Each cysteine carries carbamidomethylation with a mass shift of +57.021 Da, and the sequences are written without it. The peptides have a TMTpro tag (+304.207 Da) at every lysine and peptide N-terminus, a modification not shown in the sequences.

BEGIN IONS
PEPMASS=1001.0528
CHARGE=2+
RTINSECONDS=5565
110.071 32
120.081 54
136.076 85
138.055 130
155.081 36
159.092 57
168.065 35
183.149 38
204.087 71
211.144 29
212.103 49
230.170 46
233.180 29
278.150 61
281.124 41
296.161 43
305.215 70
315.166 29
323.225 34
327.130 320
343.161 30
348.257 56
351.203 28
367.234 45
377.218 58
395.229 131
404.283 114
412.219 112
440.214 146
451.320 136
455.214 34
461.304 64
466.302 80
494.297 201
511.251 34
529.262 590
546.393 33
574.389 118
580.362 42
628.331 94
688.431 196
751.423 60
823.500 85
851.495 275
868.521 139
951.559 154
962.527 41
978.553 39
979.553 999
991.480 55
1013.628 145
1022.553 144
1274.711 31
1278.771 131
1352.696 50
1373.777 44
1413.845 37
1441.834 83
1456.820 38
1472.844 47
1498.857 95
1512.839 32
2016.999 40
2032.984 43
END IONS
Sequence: VGINYQPPTVVPGGDLA
Probability: 99%
Modifications: only the fixed ones
Precursor neutral mass: 2000.091 Da
Residues whose order the peaks leave open: P7-T9, P12-A17
Fragment assignments: 136.08 -> Imm-Y | 155.08 -> internal PG | 212.10 -> internal PGG | 278.15 -> internal PPT-H2O | 296.16 -> internal PPT | 305.22 -> whole tag | 327.13 -> internal PGGD | 343.16 -> internal GGDL | 395.23 -> internal PPTV | 404.28 -> b1 | 440.21 -> internal PGGDL | 461.30 -> b2 | 494.30 -> internal PPTVV | 511.25 -> y6-H2O | 529.26 -> y6 | 546.39 -> a3 | 574.39 -> b3 | 628.33 -> y7 | 688.43 -> b4 | 823.50 -> a5 | 851.50 -> b5 | 951.56 -> a6 | 962.53 -> b6-NH3 | 979.55 -> b6 | 1022.55 -> y11 | 1274.71 -> b9 | 1373.78 -> b10 | 1472.84 -> b11

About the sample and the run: The sample was sourced from Rattus norvegicus. Experimental condition: material: hippocampus; time: aged (70 weeks old at start); tmt mix: ethanol gavage and water gavage rats; fraction: 3. Digestion enzyme: trypsin. Acquisition was done on Q Exactive HF.